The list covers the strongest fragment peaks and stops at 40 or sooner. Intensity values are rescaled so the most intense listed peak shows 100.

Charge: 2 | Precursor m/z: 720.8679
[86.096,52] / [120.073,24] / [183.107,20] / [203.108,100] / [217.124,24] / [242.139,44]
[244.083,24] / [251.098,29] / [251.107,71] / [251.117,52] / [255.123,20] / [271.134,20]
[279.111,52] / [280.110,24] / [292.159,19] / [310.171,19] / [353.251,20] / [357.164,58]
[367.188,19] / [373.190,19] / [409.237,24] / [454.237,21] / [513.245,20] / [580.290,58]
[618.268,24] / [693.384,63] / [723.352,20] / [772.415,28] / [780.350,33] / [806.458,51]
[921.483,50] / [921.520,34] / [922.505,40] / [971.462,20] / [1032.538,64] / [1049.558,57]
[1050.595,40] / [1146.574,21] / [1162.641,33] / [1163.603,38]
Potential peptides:
1) FMIQDLLGNVYK	0.99
PTMs: none
Chemical formula: C67H105N15O18S
Share of listed intensity explained: 37%
Cleavages seen: 7 of 11
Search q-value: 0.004
Protein match: Peptide transporter CstA (cstA, P56190)
Residues: 491-502
Neutral mass: 1439.721 Da
Marked peaks: 86.10: imm(L/I); 251.12: a2+; 279.11: b2+; 310.17: y2+; 373.19: internal MIQ; 409.24: y3+; 618.27: b5-NH3+; 693.38: y6+; 806.46: y7+; 921.52: y8+; 1032.54: b9+; 1049.56: y9+; 1162.64: y10+

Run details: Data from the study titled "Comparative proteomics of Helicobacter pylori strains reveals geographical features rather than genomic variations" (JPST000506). Recorded for this sample: organism: Helicobacter pylori. The proteins had been digested by trypsin.